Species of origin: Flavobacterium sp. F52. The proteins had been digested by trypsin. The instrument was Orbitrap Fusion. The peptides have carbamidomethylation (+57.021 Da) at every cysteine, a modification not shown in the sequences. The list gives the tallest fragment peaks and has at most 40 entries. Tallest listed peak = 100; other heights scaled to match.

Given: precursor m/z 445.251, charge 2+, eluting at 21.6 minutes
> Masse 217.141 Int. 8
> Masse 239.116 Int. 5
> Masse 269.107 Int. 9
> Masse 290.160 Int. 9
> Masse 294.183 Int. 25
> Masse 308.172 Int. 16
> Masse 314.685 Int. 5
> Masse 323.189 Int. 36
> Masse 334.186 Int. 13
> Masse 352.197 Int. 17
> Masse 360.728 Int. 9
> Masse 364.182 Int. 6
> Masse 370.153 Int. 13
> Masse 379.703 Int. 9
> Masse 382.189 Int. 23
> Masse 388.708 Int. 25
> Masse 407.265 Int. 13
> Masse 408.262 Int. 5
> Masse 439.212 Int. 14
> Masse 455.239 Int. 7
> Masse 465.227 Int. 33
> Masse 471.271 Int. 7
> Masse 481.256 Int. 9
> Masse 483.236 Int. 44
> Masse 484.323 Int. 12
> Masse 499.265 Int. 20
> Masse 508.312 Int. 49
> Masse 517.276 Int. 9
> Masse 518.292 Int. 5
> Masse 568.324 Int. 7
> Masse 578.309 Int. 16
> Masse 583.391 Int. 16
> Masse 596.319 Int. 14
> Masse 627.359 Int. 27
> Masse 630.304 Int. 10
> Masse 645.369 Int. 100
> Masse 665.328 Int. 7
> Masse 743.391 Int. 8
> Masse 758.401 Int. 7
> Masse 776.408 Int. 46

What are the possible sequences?
LMHTIFK (0.99)

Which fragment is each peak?
  645.369 y5
  508.312 y4
  776.408 y6
  483.236 b4
  323.189 y5²⁺
  465.227 b4-H2O
  627.359 y5-H2O
  388.708 y6²⁺
  294.183 y2
  382.189 b3
  499.265 HTIF internal
  352.197 HTI internal
  578.309 b5-H2O
  596.319 b5
  407.265 y3
  334.186 HTI-H2O internal
  370.153 MHT internal
  269.107 MH internal
  379.703 y6-H2O²⁺
  743.391 b6
  455.239 a4
  758.401 y6-H2O
  568.324 a5
  364.182 b3-H2O